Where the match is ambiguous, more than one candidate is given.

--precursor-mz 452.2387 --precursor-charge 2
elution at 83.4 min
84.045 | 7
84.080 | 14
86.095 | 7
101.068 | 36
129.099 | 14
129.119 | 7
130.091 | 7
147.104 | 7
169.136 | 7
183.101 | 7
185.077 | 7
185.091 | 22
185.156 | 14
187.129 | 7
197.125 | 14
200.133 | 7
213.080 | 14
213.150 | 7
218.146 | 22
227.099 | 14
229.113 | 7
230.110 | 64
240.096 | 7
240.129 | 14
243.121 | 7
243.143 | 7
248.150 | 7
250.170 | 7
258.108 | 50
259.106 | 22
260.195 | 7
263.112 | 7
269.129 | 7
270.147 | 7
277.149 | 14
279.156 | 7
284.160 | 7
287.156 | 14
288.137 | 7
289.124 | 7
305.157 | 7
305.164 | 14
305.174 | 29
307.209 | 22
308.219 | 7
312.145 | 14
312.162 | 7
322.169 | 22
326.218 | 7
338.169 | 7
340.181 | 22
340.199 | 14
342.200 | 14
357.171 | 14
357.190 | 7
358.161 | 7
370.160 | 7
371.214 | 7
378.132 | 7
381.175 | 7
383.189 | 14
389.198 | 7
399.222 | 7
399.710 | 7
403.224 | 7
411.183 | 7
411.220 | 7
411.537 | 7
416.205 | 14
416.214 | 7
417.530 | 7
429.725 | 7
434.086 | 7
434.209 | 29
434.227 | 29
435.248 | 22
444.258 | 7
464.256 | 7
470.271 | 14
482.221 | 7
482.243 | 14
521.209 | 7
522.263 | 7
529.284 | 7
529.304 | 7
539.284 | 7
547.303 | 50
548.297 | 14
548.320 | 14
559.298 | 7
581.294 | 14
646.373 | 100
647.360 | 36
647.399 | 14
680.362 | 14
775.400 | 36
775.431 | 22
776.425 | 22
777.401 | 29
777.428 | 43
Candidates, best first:
#1 [+57.0215]-AEVIESAK, 75%
#2 AE[+57.0215]VIESAK, 10%
The doubt is over which residue is modified.
Observed mass: 902.463 Da
Ions assigned under the best match: 84.045 -> Imm-E-H2O; 84.080 -> Imm-K-NH3; 86.095 -> Imm-L/I; 101.068 -> a1; 129.099 -> y1-H2O; 130.091 -> y1-NH3; 218.146 -> y2; 230.110 -> a2; 240.096 -> b2-H2O; 258.108 -> b2; 259.106 -> b2 M+1; 305.174 -> y3; 342.200 -> internal-EVI; 357.171 -> b3; 416.214 -> y4-H2O; 434.227 -> y4; 470.271 -> b4; 529.304 -> y5-H2O; 547.303 -> y5; 548.297 -> y5 M+1; 581.294 -> b5-H2O; 646.373 -> y6; 775.431 -> y7; 776.425 -> y7 M+1

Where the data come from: Sample details: organism: Helicobacter pylori. The proteins had been digested by trypsin.